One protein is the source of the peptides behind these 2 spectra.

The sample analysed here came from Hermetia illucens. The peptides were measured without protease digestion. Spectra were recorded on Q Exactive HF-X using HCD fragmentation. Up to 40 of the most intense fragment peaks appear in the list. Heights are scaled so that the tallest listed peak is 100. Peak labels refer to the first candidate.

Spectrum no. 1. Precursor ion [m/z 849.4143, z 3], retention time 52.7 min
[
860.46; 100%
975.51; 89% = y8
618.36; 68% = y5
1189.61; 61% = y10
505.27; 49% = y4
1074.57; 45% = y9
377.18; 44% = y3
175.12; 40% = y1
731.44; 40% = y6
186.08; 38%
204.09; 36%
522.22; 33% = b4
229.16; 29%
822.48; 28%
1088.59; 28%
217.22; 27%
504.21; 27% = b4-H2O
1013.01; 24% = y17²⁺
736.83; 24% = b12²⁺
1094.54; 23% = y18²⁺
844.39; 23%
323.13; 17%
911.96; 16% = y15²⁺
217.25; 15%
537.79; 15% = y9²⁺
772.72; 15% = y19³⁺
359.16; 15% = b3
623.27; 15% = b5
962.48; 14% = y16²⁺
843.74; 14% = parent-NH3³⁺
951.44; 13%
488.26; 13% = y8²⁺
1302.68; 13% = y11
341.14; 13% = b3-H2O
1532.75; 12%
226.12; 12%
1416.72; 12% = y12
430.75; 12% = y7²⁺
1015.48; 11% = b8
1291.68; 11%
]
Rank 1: DDKYTTKYDNLDVDEILKSDR (0.99)

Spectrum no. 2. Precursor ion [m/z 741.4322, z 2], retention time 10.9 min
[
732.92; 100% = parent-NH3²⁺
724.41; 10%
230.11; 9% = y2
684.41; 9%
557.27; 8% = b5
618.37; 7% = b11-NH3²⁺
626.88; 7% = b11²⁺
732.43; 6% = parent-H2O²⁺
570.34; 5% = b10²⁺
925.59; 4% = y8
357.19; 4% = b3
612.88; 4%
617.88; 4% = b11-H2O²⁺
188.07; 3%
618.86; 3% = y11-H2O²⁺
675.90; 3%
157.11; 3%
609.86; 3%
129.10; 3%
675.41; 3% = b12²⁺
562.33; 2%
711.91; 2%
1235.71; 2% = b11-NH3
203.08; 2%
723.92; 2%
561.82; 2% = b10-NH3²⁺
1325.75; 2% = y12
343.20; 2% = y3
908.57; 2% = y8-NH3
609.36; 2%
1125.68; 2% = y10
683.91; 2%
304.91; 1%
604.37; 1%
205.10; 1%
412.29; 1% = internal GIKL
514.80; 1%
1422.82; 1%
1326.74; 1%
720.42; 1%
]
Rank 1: RAEAEKRGIKLPN (0.99)

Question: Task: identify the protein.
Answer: Uncharacterized protein (HERILL_LOCUS14387, A0A7R8V3I0).

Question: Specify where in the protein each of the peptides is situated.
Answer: DDKYTTKYDNLDVDEILKSDR (18-38), RAEAEKRGIKLPN (116-128).

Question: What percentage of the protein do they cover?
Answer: 34 of 128 residues (27%).